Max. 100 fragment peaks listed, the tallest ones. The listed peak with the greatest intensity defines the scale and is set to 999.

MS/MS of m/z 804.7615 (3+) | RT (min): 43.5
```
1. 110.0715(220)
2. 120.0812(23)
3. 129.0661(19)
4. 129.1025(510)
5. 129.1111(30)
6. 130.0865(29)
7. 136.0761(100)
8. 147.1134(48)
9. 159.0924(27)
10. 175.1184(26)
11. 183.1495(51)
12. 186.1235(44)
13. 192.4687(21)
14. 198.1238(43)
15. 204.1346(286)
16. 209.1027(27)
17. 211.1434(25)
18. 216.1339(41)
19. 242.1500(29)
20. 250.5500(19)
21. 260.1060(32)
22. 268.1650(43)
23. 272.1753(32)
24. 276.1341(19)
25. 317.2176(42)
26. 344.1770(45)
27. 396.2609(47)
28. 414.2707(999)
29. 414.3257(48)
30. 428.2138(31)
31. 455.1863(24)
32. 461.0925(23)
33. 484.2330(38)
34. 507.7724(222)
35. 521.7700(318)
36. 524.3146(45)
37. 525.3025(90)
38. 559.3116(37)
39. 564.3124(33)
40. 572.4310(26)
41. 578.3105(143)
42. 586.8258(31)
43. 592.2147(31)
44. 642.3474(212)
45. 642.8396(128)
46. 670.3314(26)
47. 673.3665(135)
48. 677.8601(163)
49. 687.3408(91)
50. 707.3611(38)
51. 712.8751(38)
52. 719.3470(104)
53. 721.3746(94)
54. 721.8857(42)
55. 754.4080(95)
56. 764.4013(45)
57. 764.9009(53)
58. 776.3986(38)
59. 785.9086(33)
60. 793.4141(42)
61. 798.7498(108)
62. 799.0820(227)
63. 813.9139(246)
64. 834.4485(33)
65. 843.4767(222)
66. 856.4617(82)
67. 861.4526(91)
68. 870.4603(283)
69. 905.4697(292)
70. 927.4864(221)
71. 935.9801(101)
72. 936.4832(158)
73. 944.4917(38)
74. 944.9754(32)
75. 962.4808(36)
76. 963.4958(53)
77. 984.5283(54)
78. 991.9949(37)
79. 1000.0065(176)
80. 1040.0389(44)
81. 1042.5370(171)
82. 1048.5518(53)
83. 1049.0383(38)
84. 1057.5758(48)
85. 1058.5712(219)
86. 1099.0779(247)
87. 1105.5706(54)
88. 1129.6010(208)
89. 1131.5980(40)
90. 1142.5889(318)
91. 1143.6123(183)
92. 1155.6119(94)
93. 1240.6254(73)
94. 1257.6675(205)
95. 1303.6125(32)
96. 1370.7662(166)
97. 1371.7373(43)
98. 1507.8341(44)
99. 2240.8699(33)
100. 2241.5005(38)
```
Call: KSTEIFQAHIQASQGIMQPLGK (near certain, 99%)
Modified residues: none | Matched intensity: 78% | Bonds covered: 19 of 21 | Taxon: Homo sapiens | Measured neutral mass: 2411.263 Da | Order not shown by the fragments: E4-I5, F6-Q7
Matched peaks: y1 = 147.11; y2 = 204.13; y3 = 317.22; y4 = 414.27; y6 = 673.37; y8 = 843.48; y10 = 1058.57; y11 = 1129.60; y12 = 1257.67; y13 = 1370.77; y14 = 1507.83; y14++ = 754.41; y17++ = 927.49; y20++ = 1099.08; y21++ = 1142.59; b2 = 216.13; b3++ = 159.09; b5 = 559.31; b7 = 834.45; b8 = 905.47; b9 = 1042.54; b9++ = 521.77; b10 = 1155.61; b10++ = 578.31; b11++ = 642.35; b12++ = 677.86; b13++ = 721.37; b15++ = 813.91; b16++ = 870.46; b17++ = 935.98; b18++ = 1000.01; b19++ = 1048.55; y1-H2O = 129.10; y1-NH3 = 130.09; y2-H2O = 186.12; y4-H2O = 396.26; y5-NH3 = 525.30; y12-NH3 = 1240.63; b2-H2O = 198.12; b4-H2O = 428.21; b13-NH3++ = 712.88; b14-H2O++ = 776.40; b16-H2O++ = 861.45; b19-NH3++ = 1040.04; parent-H2O+++ = 798.75; parent-NH3+++ = 799.08; internal PL-CO = 183.15; internal AH = 209.10; internal PL = 211.14; internal IQ = 242.15; internal MQ = 260.11; internal PLG = 268.17; internal FQ = 276.13; internal FQAH = 484.23; imm. H = 110.07; imm. F = 120.08; b17++ M+1 = 936.48

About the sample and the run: Organism(s): Homo sapiens. Enzyme used for proteolysis: trypsin. Fragment ions were generated by HCD.